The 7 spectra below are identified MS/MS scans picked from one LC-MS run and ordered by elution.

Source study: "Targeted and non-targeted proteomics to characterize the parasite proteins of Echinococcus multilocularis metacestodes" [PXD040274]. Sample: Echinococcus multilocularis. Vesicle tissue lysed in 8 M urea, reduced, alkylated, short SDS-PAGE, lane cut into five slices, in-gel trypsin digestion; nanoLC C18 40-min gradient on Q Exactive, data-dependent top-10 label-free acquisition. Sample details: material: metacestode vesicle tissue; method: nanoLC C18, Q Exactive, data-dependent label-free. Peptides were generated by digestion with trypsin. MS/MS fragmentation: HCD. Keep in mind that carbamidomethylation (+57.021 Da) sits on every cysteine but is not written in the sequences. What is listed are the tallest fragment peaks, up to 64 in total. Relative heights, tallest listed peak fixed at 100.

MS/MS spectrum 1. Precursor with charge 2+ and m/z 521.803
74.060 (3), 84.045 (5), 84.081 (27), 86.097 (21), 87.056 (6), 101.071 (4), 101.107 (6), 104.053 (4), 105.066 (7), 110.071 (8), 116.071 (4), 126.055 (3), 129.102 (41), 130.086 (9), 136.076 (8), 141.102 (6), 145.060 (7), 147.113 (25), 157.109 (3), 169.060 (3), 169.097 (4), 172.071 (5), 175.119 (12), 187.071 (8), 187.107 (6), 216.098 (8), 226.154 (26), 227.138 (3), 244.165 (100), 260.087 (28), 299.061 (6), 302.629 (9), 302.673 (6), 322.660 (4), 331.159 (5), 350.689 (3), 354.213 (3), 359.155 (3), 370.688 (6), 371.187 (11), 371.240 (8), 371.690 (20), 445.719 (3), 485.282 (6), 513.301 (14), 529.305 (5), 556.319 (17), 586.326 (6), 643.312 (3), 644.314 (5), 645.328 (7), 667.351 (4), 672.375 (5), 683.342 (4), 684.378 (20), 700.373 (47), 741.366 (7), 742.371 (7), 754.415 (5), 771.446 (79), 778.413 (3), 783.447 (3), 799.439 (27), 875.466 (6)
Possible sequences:
#1 RLSATGNVPK [high]
Chemical formula: C44H79N15O14 | Species: Echinococcus multilocularis
Peak annotations: 74.060 Imm-T, 84.081 Imm-K-NH3, 86.097 Imm-L/I, 87.056 Imm-N, 101.107 Imm-K, 129.102 y1-H2O, 130.086 y1-NH3, 147.113 y1, 226.154 y2-H2O, 227.138 y2-NH3, 244.165 y2, 350.689 b7++, 529.305 b5, 586.326 b6, 672.375 a7, 683.342 b7-NH3, 700.373 b7, 771.446 a8, 799.439 b8

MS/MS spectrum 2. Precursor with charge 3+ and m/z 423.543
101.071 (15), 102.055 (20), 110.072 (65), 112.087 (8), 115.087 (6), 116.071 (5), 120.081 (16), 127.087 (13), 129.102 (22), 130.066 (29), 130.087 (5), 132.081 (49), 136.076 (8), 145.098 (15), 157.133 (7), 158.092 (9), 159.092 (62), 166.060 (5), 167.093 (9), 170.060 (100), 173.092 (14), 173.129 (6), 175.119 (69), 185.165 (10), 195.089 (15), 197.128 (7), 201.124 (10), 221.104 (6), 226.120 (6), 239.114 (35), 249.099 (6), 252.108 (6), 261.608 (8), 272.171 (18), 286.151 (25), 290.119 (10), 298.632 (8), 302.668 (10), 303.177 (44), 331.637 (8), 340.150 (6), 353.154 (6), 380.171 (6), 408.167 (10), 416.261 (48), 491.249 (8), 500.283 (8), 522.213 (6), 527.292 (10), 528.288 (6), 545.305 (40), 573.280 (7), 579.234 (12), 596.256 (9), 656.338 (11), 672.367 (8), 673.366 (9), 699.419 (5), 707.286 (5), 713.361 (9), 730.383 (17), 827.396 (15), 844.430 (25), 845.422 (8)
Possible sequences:
#1 WTHNGQELQR [high]
Chemical formula: C54H81N19O17 | Species: Echinococcus multilocularis
Peak annotations: 101.071 Imm-Q, 102.055 Imm-E, 110.072 Imm-H, 112.087 Imm-R-NH3, 158.092 y1-NH3, 159.092 Imm-W, 175.119 y1, 221.104 internal-TH-H2O, 239.114 internal-TH, 252.108 internal-HN, 261.608 b4-NH3++, 286.151 y2-NH3, 290.119 b5-NH3++, 298.632 b5++, 303.177 y2, 353.154 internal-THN, 416.261 y3, 491.249 y8++, 522.213 b4-NH3, 527.292 y4-H2O, 545.305 y4, 579.234 b5-NH3, 596.256 b5, 656.338 y5-NH3, 673.366 y5, 707.286 b6-NH3, 713.361 y6-NH3, 730.383 y6, 827.396 y7-NH3, 844.430 y7

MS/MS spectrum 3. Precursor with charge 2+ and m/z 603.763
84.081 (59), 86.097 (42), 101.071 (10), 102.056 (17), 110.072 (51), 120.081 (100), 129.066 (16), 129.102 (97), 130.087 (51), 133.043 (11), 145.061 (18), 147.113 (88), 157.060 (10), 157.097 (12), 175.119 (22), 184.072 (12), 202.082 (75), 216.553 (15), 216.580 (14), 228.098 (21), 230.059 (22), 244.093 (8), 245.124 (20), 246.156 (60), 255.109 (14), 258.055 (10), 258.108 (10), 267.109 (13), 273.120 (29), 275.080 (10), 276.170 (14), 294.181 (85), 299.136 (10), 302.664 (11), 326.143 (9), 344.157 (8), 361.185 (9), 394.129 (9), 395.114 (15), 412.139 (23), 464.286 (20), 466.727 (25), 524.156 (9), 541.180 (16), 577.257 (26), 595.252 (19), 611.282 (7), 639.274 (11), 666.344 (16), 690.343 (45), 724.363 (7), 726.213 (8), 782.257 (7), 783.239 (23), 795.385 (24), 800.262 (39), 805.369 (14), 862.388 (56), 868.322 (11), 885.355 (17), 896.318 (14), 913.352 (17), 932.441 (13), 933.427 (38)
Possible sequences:
#1 CNHESDGIFK [high]
Chemical formula: C50H75N15O18S | Species: Echinococcus multilocularis
Peak annotations: 84.081 Imm-K-NH3, 86.097 Imm-L/I, 102.056 Imm-E, 110.072 Imm-H, 120.081 Imm-F, 129.102 y1-H2O, 130.087 y1-NH3, 133.043 a1, 147.113 y1, 258.055 b2-NH3, 267.109 internal-HE, 275.080 b2, 276.170 y2-H2O, 294.181 y2, 394.129 b3-H2O, 395.114 b3-NH3, 412.139 b3, 464.286 y4, 466.727 y8++, 524.156 b4-NH3, 541.180 b4, 595.252 parent-NH3++, 666.344 y6, 726.213 b6-NH3, 782.257 b7-H2O, 783.239 b7-NH3, 795.385 y7, 800.262 b7, 885.355 a8, 896.318 b8-NH3, 913.352 b8, 932.441 y8
Looks chimeric with: SGGAAGDLSEDAR, 2+, precursor 603.27. Ions: 145.061 b2, 175.119 y1, 202.082 b3, 246.156 y2, 273.120 b4, 344.157 b5, 361.185 y3, 577.257 y5, 690.343 y6, 805.369 y7, 862.388 y8, 933.427 y9

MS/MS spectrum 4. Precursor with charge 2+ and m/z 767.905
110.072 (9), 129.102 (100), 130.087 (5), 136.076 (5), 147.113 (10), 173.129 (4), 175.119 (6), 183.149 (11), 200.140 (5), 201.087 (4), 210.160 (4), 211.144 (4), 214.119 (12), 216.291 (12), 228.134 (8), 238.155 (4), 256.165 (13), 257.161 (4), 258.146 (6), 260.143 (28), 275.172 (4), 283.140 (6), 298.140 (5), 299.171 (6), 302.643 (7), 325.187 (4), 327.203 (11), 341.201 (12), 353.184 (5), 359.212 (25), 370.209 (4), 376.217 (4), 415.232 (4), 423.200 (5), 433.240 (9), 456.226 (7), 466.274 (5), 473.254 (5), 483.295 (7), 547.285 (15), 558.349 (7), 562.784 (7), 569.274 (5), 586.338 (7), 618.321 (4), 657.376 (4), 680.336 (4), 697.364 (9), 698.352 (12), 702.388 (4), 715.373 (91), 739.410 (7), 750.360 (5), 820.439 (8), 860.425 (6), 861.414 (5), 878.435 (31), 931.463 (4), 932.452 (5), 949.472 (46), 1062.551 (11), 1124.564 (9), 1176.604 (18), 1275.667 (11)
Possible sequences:
#1 MKVNIAYPANGTQK [high]
Chemical formula: C67H111N19O20S | Species: Echinococcus multilocularis
Peak annotations: 129.102 y1-H2O, 130.087 y1-NH3, 136.076 Imm-Y, 147.113 y1, 200.140 internal-NI-CO, 214.119 internal-VN, 228.134 internal-NI, 257.161 y2-H2O, 258.146 y2-NH3, 260.143 b2, 275.172 y2, 283.140 internal-PAN, 299.171 internal-NIA, 327.203 internal-VNI, 341.201 b3-H2O, 359.212 b3, 376.217 y3, 415.232 y4-H2O, 433.240 y4, 456.226 b4-NH3, 473.254 b4, 547.285 y5, 586.338 b5, 618.321 y6, 657.376 b6, 697.364 y7-H2O, 698.352 y7-NH3, 702.388 y13++, 715.373 y7, 820.439 b7, 860.425 y8-H2O, 861.414 y8-NH3, 878.435 y8, 931.463 y9-H2O, 932.452 y9-NH3, 949.472 y9, 1062.551 y10, 1176.604 y11, 1275.667 y12

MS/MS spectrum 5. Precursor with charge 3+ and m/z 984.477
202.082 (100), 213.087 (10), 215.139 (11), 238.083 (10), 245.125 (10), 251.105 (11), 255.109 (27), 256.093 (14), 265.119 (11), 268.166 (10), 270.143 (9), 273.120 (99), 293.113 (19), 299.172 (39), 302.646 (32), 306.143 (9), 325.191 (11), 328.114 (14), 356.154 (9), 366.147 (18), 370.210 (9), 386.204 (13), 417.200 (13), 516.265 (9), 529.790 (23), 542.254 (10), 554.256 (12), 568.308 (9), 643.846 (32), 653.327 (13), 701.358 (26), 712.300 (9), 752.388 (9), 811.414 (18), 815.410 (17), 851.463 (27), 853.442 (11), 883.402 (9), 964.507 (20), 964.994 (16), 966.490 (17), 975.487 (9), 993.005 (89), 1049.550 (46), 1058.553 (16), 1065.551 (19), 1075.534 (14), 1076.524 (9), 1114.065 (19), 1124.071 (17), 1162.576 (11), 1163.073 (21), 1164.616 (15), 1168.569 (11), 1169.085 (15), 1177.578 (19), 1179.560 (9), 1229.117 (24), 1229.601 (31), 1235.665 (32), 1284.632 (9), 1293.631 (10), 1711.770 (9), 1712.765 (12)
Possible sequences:
#1 MAYETEEIGGQILDDLDQQRETIQR [fairly high]
Chemical formula: C123H199N35O47S | Species: Echinococcus multilocularis
Peak annotations: 299.172 internal-GQI, 366.147 b3, 529.790 y8++, 643.846 y10++, 701.358 y11++, 815.410 y13++, 964.507 y16++, 993.005 y17++, 1049.550 y18++, 1058.553 y8, 1114.065 y19++, 1229.117 y21++, 1284.632 y22-H2O++, 1293.631 y22++

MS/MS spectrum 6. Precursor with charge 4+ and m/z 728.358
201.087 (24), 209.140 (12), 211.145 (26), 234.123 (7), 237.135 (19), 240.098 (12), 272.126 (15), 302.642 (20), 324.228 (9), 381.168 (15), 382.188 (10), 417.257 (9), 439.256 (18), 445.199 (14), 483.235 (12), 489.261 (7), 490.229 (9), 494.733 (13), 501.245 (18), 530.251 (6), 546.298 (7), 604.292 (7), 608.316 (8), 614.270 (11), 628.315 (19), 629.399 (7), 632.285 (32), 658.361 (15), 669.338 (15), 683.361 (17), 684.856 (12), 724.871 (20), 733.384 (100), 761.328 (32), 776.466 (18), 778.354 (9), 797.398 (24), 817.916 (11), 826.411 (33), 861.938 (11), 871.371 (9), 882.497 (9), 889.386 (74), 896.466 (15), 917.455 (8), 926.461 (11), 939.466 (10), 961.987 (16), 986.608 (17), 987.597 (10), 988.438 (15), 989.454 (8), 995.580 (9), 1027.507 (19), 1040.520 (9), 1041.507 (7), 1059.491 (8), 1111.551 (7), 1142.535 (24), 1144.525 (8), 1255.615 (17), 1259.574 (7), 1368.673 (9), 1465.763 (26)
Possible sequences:
#1 HVYTMEQVAEAWPLLDMVNHENRK [high]
Chemical formula: C128H196N36O38S2 | Species: Echinococcus multilocularis
Peak annotations: 201.087 internal-AE, 209.140 a2, 211.145 internal-PL, 237.135 b2, 272.126 internal-AEA, 324.228 internal-PLL, 381.168 b6++, 382.188 b3-H2O, 417.257 y3, 439.256 internal-PLLD, 445.199 b7++, 483.235 b4-H2O, 489.261 y12+++, 494.733 b8++, 501.245 b4, 530.251 b9++, 546.298 y4, 604.292 a5, 614.270 b5-H2O, 628.315 y10++, 632.285 b5, 683.361 y5, 684.856 y11++, 724.871 y12-NH3++, 733.384 y12++, 761.328 b6, 797.398 y6, 817.916 y13-NH3++, 826.411 y13++, 861.938 y14++, 871.371 b7-H2O, 889.386 b7, 896.466 y7, 917.455 y15-H2O++, 926.461 y15++, 961.987 y16++, 1027.507 y8, 1059.491 b9, 1142.535 y9, 1255.615 y10, 1259.574 b11, 1465.763 y12

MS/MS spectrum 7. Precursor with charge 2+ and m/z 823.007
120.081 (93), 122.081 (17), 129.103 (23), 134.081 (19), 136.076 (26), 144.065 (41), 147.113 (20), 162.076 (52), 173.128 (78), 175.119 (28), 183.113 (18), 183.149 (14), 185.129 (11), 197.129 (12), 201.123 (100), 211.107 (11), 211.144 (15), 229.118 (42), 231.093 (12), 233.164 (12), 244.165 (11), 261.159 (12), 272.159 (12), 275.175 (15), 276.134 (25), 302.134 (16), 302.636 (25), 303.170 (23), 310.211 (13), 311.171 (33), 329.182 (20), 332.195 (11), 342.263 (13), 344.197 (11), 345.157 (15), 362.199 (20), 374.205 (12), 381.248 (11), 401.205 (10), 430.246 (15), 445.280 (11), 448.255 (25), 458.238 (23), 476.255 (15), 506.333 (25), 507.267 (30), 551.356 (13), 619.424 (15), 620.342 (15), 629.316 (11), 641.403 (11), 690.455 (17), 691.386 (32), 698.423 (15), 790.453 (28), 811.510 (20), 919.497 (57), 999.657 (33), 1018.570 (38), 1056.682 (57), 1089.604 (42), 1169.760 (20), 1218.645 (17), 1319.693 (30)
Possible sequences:
#1 SLAGFIGPLVALFLVK [high]
Chemical formula: C82H133N17O18 | Species: Echinococcus multilocularis
Peak annotations: 120.081 Imm-F, 129.103 y1-H2O, 147.113 y1, 173.128 a2, 183.113 b2-H2O, 201.123 b2, 244.165 a3, 272.159 b3, 276.134 internal-AGF, 310.211 internal-PLV, 311.171 b4-H2O, 329.182 b4, 332.195 internal-ALF, 381.248 internal-IGPL, 445.280 internal-ALFL, 448.255 a5, 458.238 b5-H2O, 476.255 b5, 506.333 y4, 619.424 y5, 641.403 internal-PLVALF, 690.455 y6, 999.657 y9, 1056.682 y10, 1169.760 y11
Looks chimeric with: EVVTEAVEVAIGAGFR, 2+, precursor 823.94. Ions: 175.119 y1, 229.118 b2, 507.267 y5, 629.316 b6, 691.386 y7, 790.453 y8, 919.497 y9, 1018.570 y10, 1089.604 y11, 1218.645 y12, 1319.693 y13